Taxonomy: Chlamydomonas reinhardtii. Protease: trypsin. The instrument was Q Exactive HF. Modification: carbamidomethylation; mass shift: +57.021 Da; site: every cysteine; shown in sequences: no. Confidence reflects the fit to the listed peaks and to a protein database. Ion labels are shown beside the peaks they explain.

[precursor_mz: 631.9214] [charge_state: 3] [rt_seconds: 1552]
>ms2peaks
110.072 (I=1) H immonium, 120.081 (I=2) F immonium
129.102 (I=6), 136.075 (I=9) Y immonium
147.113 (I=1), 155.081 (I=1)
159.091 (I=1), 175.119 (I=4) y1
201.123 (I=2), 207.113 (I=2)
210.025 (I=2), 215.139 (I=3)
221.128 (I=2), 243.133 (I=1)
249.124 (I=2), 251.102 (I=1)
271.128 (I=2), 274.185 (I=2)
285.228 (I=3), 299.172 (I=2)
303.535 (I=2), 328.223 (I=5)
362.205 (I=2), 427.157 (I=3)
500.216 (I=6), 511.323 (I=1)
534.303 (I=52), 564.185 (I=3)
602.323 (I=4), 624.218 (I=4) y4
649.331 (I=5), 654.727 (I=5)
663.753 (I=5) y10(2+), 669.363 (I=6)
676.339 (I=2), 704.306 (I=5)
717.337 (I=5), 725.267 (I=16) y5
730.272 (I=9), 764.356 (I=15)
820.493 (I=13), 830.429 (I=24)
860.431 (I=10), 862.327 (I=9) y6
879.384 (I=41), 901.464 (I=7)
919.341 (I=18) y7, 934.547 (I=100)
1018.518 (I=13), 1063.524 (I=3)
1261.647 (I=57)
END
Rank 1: GLYSFYEDGHTECCR (prob. 90%)
Modifications: only the fixed ones; Molecular formula: C80H112N22O28S2; Calculated monoisotopic mass: 1892.7458 Da; Cleavages seen: 6 of 14; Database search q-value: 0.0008; Observed mass: 1892.742 Da